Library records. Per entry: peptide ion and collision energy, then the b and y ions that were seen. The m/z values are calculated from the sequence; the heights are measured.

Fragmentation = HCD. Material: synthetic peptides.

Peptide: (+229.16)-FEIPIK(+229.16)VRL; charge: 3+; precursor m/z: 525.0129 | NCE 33
477.837:50%[y6²⁺] 506.281:100%[b2] 534.379:100%[y7²⁺] 593.884:100%[b6²⁺] 619.365:50%[b3]

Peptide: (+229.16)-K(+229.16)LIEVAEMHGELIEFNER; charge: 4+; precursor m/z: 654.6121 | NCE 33
175.119:10%[y1] 350.760:2%[b2²⁺] 407.302:7%[b3²⁺] 418.204:3%[y3] 471.823:9%[b4²⁺]
503.967:17%[b9³⁺] 521.357:11%[b5²⁺] 522.974:19%[b10³⁺] 556.876:18%[b6²⁺] 565.273:14%[y4]
565.988:80%[b11³⁺] 603.683:44%[b12³⁺] 621.397:100%[b7²⁺] 641.378:10%[b13³⁺] 684.392:12%[b14³⁺]
686.917:51%[b8²⁺] 687.827:8%[y11²⁺] 694.315:24%[y5] 807.400:26%[y6] 814.443:4%[b17³⁺]
905.021:3%[b12²⁺] 920.484:16%[y7] 1049.526:8%[y8] 1106.548:25%[y9]

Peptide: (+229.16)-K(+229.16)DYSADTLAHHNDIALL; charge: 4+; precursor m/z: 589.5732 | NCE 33
132.102:12%[y1] 245.186:8%[y2] 351.731:7%[b2²⁺] 476.779:1%[b4²⁺] 512.297:2%[b5²⁺]
520.952:2%[b10³⁺] 566.639:6%[b11³⁺] 569.811:11%[b6²⁺] 604.653:12%[b12³⁺] 620.335:6%[b7²⁺]
642.995:100%[b13³⁺] 676.877:6%[b8²⁺] 680.690:31%[b14³⁺] 704.369:44%[b15³⁺] 712.395:13%[b9²⁺]
742.064:2%[b16³⁺] 780.925:11%[b10²⁺] 963.989:1%[b13²⁺] 1023.588:1%[b5] 1056.050:1%[b15²⁺]
1423.783:2%[b9]

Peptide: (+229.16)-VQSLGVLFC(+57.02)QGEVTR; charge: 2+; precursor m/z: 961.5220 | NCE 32
175.119:40%[y1] 276.167:10%[y2] 329.239:100%[b1] 375.235:25%[y3] 457.297:65%[b2]
504.278:3%[y4] 544.329:49%[b3] 555.274:3%[y9²⁺] 561.299:13%[y5] 657.413:49%[b4]
689.358:11%[y6] 714.435:40%[b5] 813.503:65%[b6] 849.388:21%[y7] 926.587:52%[b7]
996.457:34%[y8] 1073.656:30%[b8] 1109.541:42%[y9] 1208.609:12%[y10] 1233.686:10%[b9]
1265.631:63%[y11] 1361.745:7%[b10] 1378.715:23%[y12] 1418.766:4%[b11] 1465.747:41%[y13]
1547.809:12%[b12] 1593.805:53%[y14] 1646.877:4%[b13] 1747.925:7%[b14]

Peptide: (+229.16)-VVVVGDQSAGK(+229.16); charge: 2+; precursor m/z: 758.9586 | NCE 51
329.239:100%[b1] 376.276:7%[y1] 428.307:58%[b2] 433.297:9%[y2] 504.334:5%[y3]
527.375:16%[b3] 591.366:3%[y4] 626.444:3%[b4] 719.425:1%[y5] 798.492:2%[b6]

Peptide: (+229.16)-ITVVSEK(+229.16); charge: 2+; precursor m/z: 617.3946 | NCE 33
343.254:80%[b1] 376.276:55%[y1] 444.302:39%[b2] 505.318:17%[y2] 543.370:49%[b3]
592.350:64%[y3] 642.439:45%[b4] 691.419:58%[y4] 729.471:14%[b5] 790.487:28%[y5]
858.513:13%[b6] 891.535:100%[y6]